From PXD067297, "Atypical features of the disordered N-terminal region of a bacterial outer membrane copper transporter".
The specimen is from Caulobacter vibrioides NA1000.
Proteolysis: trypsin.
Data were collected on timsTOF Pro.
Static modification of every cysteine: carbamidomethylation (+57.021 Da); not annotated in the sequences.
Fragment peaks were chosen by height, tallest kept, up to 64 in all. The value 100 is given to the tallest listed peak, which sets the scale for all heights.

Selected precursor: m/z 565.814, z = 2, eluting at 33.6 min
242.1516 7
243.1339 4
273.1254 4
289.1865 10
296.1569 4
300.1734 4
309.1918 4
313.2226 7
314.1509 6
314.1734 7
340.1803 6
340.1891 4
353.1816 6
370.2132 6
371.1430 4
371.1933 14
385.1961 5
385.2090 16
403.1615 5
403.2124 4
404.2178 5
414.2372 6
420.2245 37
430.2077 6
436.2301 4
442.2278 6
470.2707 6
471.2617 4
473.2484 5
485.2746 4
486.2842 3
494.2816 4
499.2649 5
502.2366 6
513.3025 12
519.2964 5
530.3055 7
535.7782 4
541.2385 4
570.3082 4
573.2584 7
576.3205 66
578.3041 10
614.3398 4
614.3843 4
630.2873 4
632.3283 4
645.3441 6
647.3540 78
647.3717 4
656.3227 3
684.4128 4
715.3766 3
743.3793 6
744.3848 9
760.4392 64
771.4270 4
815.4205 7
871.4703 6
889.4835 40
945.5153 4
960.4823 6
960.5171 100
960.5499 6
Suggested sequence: AVAELAGVMAAK
Reliability: 80%
Other contenders: AVAEIAGVMAAK (20%)
The sequence fits with Ile and with Leu.
Peak labels for the first candidate: 242.1516: b3, 243.1339: internal EL, 289.1865: y3, 314.1734: internal AEL, 353.1816: b4-H2O, 371.1933: b4, 385.2090: internal AELA, 420.2245: y4, 519.2964: y5, 530.3055: y11 2+, 576.3205: y6, 647.3540: y7, 760.4392: y8, 871.4703: y9-H2O, 889.4835: y9, 960.5171: y10